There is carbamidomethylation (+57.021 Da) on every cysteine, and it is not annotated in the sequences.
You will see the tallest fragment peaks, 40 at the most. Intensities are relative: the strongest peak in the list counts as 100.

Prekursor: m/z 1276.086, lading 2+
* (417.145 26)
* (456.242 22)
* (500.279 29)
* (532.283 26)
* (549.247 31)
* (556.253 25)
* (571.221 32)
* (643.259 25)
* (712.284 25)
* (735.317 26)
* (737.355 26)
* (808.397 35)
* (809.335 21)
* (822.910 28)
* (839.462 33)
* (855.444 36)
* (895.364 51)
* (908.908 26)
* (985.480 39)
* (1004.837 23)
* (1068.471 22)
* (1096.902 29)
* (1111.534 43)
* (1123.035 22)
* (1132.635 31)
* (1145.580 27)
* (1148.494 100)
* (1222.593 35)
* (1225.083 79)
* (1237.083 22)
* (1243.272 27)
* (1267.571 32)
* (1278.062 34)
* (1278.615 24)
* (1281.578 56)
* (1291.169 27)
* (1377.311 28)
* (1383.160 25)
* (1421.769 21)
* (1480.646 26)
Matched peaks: 1148.494: y10+; 895.364: y7+; 855.444: b7+; 1267.571: parent-NH3++; 549.247: y5+; 1480.646: y13+; 735.317: y6+; 456.242: internal VVEQ
Best match: NWVVEQVESGQFPGVCWDDTAK (highly likely, 90%)
Modified residues: only the fixed ones | Formula: C113H163N29O37S | Calculated mass: 2550.1485 Da | Share of listed intensity explained: 25% | Protein match: Interferon regulatory factor 9 (IRF9, Q00978) | Protein's organism: Homo sapiens | Precursor neutral mass: 2550.157 Da | Order not shown by the fragments: N1-V7, E8-S9, G10-F12, P13-V15, D18-K22

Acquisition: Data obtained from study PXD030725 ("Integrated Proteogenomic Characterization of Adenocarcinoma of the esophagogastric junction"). Taxonomy: Homo sapiens. Sample conditions: material: esophagogastric junction tissue. For digestion, trypsin was used. Mass spectrometer used: autoflex.